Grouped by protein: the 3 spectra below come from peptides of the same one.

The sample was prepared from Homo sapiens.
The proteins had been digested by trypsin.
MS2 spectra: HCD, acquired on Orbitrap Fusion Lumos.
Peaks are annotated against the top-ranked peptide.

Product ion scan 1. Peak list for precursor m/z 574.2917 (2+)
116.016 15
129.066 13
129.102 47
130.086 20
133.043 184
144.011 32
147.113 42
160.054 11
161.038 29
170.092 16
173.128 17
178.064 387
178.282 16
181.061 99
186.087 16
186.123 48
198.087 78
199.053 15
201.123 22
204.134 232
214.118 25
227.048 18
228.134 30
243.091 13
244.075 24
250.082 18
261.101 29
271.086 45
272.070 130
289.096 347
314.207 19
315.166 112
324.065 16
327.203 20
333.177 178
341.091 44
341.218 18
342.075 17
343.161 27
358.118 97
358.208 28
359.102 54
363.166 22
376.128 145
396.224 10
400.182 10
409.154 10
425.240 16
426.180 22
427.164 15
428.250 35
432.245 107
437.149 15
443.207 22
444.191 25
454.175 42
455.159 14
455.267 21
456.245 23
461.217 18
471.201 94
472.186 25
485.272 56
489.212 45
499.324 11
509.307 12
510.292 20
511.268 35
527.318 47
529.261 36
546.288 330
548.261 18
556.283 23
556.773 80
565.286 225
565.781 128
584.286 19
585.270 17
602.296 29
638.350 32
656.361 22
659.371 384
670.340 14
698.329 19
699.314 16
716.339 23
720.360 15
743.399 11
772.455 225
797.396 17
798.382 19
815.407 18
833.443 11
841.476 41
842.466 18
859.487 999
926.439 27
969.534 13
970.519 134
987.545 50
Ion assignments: y(1) +K at 147.113, y(2) +G at 204.134, y(3) +E at 333.177, y(4) +V at 432.245, y(5) +N at 546.288, y(6) +I at 659.371, y(7) +L at 772.455, y(8) +S at 859.487, y(9) +Q at 987.545, b(2) +C(+57.02)Q at 289.096, b(3) +S at 376.128, b(4) +L at 489.212, b(5) +I at 602.296, b(6) +N at 716.339, b(7) +V at 815.407, y(1)-H2O at 129.102, y(1)-NH3 at 130.086, y(2)-H2O at 186.123, y(3)-H2O at 315.166, y(5)-NH3 at 529.261, y(8)-H2O at 841.476, y(8)-NH3 at 842.466, y(9)-H2O at 969.534, y(9)-NH3 at 970.519, y(9)-H2O^2 at 485.272, b(2)-H2O at 271.086, b(2)-NH3 at 272.070, b(3)-H2O at 358.118, b(3)-NH3 at 359.102, b(4)-H2O at 471.201, b(4)-NH3 at 472.186, b(5)-H2O at 584.286, b(5)-NH3 at 585.270, b(6)-H2O at 698.329, b(6)-NH3 at 699.314, b(7)-H2O at 797.396, b(7)-NH3 at 798.382, b(8)-H2O at 926.439, a(1) at 133.043, a(2) at 261.101, a(4) at 461.217, precursor-H2O^2 at 565.286, precursor-NH3^2 at 565.781, SL-CO internal at 173.128, SL internal at 201.123, NV internal at 214.118, IN internal at 228.134, SLI internal at 314.207, INV internal at 327.203, LIN internal at 341.218, NVE internal at 343.161, NVEG internal at 400.182, SLIN internal at 428.250, INVE internal at 456.245
Candidates:
- C(+57.02)QSLINVEGK - 0.99

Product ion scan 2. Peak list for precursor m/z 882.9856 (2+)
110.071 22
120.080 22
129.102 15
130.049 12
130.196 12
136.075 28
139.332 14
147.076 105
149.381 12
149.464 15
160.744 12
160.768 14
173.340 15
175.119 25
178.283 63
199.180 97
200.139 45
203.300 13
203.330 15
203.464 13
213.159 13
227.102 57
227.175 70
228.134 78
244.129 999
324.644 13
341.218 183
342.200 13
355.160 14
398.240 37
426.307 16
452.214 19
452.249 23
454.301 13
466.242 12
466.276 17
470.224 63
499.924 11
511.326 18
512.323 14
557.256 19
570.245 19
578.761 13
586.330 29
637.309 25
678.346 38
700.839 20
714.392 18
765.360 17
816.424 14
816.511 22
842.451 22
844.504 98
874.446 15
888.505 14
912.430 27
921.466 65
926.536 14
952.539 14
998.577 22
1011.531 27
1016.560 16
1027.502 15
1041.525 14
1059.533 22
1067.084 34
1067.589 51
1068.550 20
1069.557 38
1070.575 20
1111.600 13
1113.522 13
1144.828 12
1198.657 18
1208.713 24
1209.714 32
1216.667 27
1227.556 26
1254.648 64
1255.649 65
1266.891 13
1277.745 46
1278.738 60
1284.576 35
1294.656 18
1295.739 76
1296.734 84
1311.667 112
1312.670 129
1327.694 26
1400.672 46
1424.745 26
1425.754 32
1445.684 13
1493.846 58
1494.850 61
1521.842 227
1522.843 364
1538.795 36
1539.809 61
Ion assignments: y(1) +Q at 147.076, y(2) +P at 244.129, y(4) +PE at 470.224, y(5) +S at 557.256, y(9) at 921.466, y(12) +PVH at 1254.648, y(13) +G at 1311.667, y(14) +L at 1424.745, y(15) +N at 1538.795, b(2) +II at 227.175, b(3) +N at 341.218, b(4) +L at 454.301, b(5) +G at 511.326, b(8) +PVH at 844.504, b(10) +PG at 998.577, b(12) +PL at 1208.713, b(13) +S at 1295.739, b(15) +PE at 1521.842, y(1)-NH3 at 130.049, y(2)-NH3 at 227.102, y(3)-H2O at 355.160, y(4)-H2O at 452.214, b(13)-H2O at 1277.745, a(2) at 199.180, a(4) at 426.307, a(8) at 816.511, a(15) at 1493.846, IN-CO internal at 200.139, IN internal at 228.134, INLG internal at 398.240, PGPLS internal at 452.249, imm. H at 110.071, b(12)+i at 1209.714, y(12)+i at 1255.649, b(13)-H2O+i at 1278.738, b(13)+i at 1296.734, y(13)+i at 1312.670, y(14)+i at 1425.754, a(15)+i at 1494.850, b(15)+i at 1522.843, y(15)+i at 1539.809
Candidates:
- IINLGPVHPGPLSPEPQ - 0.99

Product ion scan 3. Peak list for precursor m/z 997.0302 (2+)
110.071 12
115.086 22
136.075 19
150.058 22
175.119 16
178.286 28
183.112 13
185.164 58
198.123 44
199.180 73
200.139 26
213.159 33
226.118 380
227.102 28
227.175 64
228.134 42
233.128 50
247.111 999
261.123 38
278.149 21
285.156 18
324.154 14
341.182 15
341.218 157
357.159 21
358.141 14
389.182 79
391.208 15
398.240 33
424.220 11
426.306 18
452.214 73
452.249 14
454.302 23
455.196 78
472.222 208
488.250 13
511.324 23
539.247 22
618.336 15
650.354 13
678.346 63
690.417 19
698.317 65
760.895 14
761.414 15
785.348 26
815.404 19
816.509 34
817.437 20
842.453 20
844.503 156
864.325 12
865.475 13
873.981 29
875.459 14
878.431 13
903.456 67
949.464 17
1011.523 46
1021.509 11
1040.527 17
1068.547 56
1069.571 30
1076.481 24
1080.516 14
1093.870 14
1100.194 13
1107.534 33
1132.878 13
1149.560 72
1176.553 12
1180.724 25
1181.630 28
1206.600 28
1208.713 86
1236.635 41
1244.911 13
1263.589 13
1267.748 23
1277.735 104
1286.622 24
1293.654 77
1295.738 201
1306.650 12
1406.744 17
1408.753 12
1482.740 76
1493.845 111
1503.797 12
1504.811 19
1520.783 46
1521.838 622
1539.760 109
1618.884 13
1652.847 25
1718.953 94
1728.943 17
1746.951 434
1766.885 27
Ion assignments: y(1) +M at 150.058, y(2) +P at 247.111, y(4) +PQ at 472.222, y(6) +PE at 698.317, y(7) +S at 785.348, y(11) at 1149.560, y(12) +H at 1286.622, y(14) +PV at 1482.740, y(15) +G at 1539.760, y(16) +L at 1652.847, y(17) +N at 1766.885, b(2) +II at 227.175, b(3) +N at 341.218, b(4) +L at 454.302, b(5) +G at 511.324, b(8) +PVH at 844.503, b(12) at 1208.713, b(13) +S at 1295.738, b(15) +PE at 1521.838, b(16) +P at 1618.884, b(17) +Q at 1746.951, b(17)^2 at 873.981, y(3)-H2O at 357.159, y(3)-NH3 at 358.141, y(4)-NH3 at 455.196, b(7)-NH3 at 690.417, b(13)-H2O at 1277.735, b(15)-NH3 at 1504.811, b(17)-H2O at 1728.943, b(17)-NH3^2 at 865.475, a(2) at 199.180, a(4) at 426.306, a(8) at 816.509, a(12) at 1180.724, a(13) at 1267.748, a(15) at 1493.845, a(17) at 1718.953, PQ-CO internal at 198.123, IN-CO internal at 200.139, PQ internal at 226.118, PE internal at 227.102, IN internal at 228.134, NLG internal at 285.156, PEP internal at 324.154, GPVH internal at 391.208, INLG internal at 398.240, PEPQ internal at 452.214, PGPLS internal at 452.249, imm. H at 110.071
Candidates:
- IINLGPVHPGPLSPEPQPM - 0.99

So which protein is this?
Type 1 phosphatidylinositol 4,5-bisphosphate 4-phosphatase (PIP4P1, Q86T03).

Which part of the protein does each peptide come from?
CQSLINVEGK (87-96), IINLGPVHPGPLSPEPQ (150-166), IINLGPVHPGPLSPEPQPM (150-168).

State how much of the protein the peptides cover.
Covered: 29 of 277 residues = 10%.